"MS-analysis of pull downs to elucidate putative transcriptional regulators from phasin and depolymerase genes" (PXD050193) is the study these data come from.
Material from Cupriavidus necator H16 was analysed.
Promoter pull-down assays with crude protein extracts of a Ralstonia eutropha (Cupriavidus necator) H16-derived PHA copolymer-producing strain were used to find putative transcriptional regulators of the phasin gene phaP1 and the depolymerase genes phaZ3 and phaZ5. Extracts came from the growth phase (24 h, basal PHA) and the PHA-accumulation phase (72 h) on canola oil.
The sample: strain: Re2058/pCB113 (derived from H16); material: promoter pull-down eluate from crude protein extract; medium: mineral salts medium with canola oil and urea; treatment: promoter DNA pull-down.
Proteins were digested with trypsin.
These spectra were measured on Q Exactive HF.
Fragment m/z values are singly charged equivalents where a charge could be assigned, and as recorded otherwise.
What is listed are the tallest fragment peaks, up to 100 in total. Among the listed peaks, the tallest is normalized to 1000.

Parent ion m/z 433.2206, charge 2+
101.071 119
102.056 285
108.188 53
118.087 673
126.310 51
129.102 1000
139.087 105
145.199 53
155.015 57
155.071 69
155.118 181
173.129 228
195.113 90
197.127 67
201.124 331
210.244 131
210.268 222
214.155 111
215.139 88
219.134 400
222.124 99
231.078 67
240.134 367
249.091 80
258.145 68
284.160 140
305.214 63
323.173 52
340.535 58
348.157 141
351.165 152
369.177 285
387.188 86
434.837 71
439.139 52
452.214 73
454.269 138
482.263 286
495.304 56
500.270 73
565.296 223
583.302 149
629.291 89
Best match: EKEIM[Oxidation]TV
Probability correct: 98%
Modifications: oxidation on M5; Formula: C36H64N8O14S; Theoretical neutral mass: 864.4263 Da; Source protein: Ribosome-recycling factor (frr, Q0KA19); Protein positions: 180-186; Taxon: Cupriavidus necator; Precursor neutral mass: 864.427 Da; Residues the ladder does not order: E1-K2
Explained peaks: 118.09 is y1, 219.13 is y2, 240.13 is b2-H2O, 201.12 is y2-H2O, 482.26 is b4-H2O, 102.06 is a1, 369.18 is b3-H2O, 348.16 is y3-H2O, 629.29 is b5-H2O, 387.19 is b3, 249.09 is int M[Oxidation]T, 500.27 is b4, 258.15 is b2, 231.08 is int M[Oxidation]T-H2O